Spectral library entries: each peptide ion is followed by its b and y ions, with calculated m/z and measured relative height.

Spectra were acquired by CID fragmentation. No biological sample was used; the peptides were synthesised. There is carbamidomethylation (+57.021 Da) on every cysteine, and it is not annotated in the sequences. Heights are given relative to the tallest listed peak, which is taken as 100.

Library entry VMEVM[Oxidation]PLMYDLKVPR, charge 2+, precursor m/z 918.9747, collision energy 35
272.172 [7] (y2)
360.159 [15] (b3)
371.240 [9] (y3)
445.758 [2] (y7(2+))
459.227 [5] (b4)
499.335 [7] (y4)
511.279 [2] (y8(2+))
567.821 [4] (y9(2+))
606.263 [7] (b5)
612.419 [31] (y5)
616.347 [9] (y10(2+))
689.865 [18] (y11(2+))
703.315 [4] (b6)
727.446 [18] (y6)
733.858 [7] (b12(2+))
739.399 [9] (y12(2+))
783.392 [11] (b13(2+))
803.920 [24] (y13(2+))
816.399 [13] (b7)
869.440 [11] (y14(2+))
890.509 [44] (y7)
947.440 [7] (b8)
1021.550 [18] (y8)
1110.503 [4] (b9)
1134.634 [5] (y9)
1225.530 [7] (b10)
1231.687 [100] (y10)
1338.614 [5] (b11)
1378.722 [16] (y11)
1466.709 [4] (b12)
1477.791 [4] (y12)
1565.778 [16] (b13)
1606.833 [2] (y13)
1662.830 [4] (b14)

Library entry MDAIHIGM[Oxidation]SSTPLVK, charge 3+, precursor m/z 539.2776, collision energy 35
247.075 [8] (b2)
318.112 [3] (b3)
431.196 [1] (b4)
439.736 [1] (y8(2+))
443.202 [4] (b8(2+))
456.318 [4] (y4)
468.247 [1] (y9(2+))
486.717 [2] (b9(2+))
524.789 [4] (y10(2+))
530.234 [4] (b10(2+))
557.366 [5] (y5)
568.255 [3] (b5)
593.318 [10] (y11(2+))
644.398 [4] (y6)
649.860 [11] (y12(2+))
681.339 [1] (b6)
685.379 [41] (y13(2+))
685.826 [36] (b13(2+))
731.430 [5] (y7)
735.360 [2] (b14(2+))
738.360 [1] (b7)
742.893 [100] (y14(2+))
935.487 [2] (y9)

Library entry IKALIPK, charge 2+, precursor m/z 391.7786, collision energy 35
147.113 [2] (y1)
242.186 [16] (b2)
244.166 [21] (y2)
313.223 [3] (b3)
335.237 [22] (y6(2+))
357.250 [4] (y3)
426.307 [4] (b4)
470.334 [6] (y4)
539.392 [15] (b5)
541.371 [100] (y5)
636.444 [3] (b6)
669.466 [12] (y6)

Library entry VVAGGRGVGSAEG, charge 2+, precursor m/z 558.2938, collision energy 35
199.144 [12] (b2)
205.082 [4] (y2)
270.181 [6] (b3)
276.119 [3] (y3)
299.177 [1] (b7(2+))
327.203 [2] (b4)
363.151 [2] (y4)
384.224 [3] (b5)
420.173 [15] (y5)
420.738 [3] (b10(2+))
423.707 [2] (y10(2+))
456.257 [7] (b11(2+))
459.225 [66] (y11(2+))
508.760 [5] (y12(2+))
519.241 [4] (y6)
520.778 [100] (b12(2+))
540.325 [26] (b6)
576.262 [3] (y7)
597.347 [2] (b7)
696.415 [32] (b8)
732.363 [2] (y8)
753.437 [7] (b9)
789.385 [7] (y9)
840.469 [10] (b10)
846.406 [21] (y10)
911.506 [20] (b11)
917.444 [69] (y11)